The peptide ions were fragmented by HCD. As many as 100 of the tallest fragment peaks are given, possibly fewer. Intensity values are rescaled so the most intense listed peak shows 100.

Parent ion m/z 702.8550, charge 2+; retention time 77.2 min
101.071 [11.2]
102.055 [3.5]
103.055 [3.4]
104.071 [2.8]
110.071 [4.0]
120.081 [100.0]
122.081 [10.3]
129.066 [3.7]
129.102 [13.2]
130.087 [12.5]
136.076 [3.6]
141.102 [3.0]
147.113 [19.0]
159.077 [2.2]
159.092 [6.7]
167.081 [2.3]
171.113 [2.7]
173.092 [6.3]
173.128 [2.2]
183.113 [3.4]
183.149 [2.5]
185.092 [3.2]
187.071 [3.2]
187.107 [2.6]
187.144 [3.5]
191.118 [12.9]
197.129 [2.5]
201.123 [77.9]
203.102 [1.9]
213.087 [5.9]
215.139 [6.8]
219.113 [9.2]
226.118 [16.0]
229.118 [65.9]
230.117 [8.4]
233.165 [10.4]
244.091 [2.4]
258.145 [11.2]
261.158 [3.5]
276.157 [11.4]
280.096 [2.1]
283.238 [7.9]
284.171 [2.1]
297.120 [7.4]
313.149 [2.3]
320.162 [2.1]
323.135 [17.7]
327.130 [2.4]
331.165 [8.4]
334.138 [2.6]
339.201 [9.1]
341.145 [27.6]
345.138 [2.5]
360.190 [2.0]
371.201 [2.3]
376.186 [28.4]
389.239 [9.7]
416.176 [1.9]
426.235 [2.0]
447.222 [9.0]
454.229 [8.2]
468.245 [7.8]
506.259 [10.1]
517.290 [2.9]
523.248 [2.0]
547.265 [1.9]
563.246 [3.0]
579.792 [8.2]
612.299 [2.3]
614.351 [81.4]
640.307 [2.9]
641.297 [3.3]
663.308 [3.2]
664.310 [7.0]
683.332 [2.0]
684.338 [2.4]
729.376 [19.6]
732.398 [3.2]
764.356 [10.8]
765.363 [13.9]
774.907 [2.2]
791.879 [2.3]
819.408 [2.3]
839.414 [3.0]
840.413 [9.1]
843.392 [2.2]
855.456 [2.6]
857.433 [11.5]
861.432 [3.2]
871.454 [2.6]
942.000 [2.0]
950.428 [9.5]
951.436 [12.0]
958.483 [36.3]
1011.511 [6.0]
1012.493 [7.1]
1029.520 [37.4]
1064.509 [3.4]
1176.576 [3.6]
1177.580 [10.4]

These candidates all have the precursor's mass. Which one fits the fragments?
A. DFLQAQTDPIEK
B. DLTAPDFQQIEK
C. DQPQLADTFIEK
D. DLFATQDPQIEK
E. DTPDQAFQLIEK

Answer D: DLFATQDPQIEK.

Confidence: 99%
Interpreted peaks: 120.08 imm. F, 614.35 y5+, 201.12 a2+, 229.12 b2+, 1029.52 y9+, 958.48 y8+, 376.19 b3+, 341.15 QDP internal, 729.38 y6+, 147.11 y1+, 226.12 PQ internal, 129.10 y1-H2O+, 191.12 FA-CO internal, 130.09 y1-NH3+, 857.43 y7+, 276.16 y2+, 101.07 imm. Q, 258.15 y2-H2O+, 233.17 LF-CO internal, 506.26 y9-H2O++, 389.24 y3+, 219.11 FA internal, 840.41 y7-NH3+, 339.20 PQI internal, 447.22 b4+, 454.23 DPQI internal, 579.79 y10-H2O++, 468.25 PQIE internal, 1012.49 y9-NH3+, 173.09 AT internal, 1011.51 y9-H2O+, 213.09 DP internal, 1176.58 y10+, 261.16 LF internal, 102.06 imm. E, 185.09 DP-CO internal, 839.41 y7-H2O+, 517.29 y4+, 345.14 TQD internal, 244.09 QD internal, 327.13 TQD-H2O internal, 320.16 FAT internal, 416.18 ATQD internal